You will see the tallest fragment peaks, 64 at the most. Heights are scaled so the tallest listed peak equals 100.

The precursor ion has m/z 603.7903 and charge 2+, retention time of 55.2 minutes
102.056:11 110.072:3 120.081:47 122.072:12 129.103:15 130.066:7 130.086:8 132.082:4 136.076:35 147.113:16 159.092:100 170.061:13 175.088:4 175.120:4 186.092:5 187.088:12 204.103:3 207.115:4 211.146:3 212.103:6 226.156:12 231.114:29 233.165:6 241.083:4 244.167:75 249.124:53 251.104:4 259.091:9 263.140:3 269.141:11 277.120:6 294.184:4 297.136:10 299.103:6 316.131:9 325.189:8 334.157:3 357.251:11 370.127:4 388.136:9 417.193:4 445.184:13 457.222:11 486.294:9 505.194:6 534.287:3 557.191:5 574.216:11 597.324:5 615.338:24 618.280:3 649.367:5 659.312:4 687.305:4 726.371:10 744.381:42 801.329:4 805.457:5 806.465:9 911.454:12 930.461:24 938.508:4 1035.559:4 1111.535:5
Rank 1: EFWEEELPK - confident
Molecular formula: C57H79N11O18; Monoisotopic mass: 1205.5605 Da; Error: +4.6 ppm; Bonds covered: 7 of 8; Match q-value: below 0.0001; Organism: Saccharomyces cerevisiae; Observed mass: 1205.566 Da; Stretches of unproven order: E1-F2
Peak labels: 147.113: y1, 244.167: y2, 357.251: y3, 486.294: y4, 615.338: y5, 744.381: y6, 930.461: y7, 277.120: b2, 129.103: y1-H2O, 130.086: y1-NH3, 226.156: y2-H2O, 597.324: y5-H2O, 726.371: y6-H2O, 457.222: y7-NH3²⁺, 445.184: b3-H2O, 102.056: a1, 249.124: a2, 211.146: int. LP, 316.131: int. WE, 334.157: int. FW, 370.127: int. EEE-H2O, 388.136: int. EEE, 574.216: int. WEEE, 120.081: imm(F), 159.092: imm(W)

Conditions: Origin (species): Saccharomyces cerevisiae. Recorded for this sample: material: mitochondria; genotype: wild type; method: Orbitrap Exploris 480, DDA positive mode. Proteolysis was carried out with trypsin. The peptide ions were fragmented by HCD.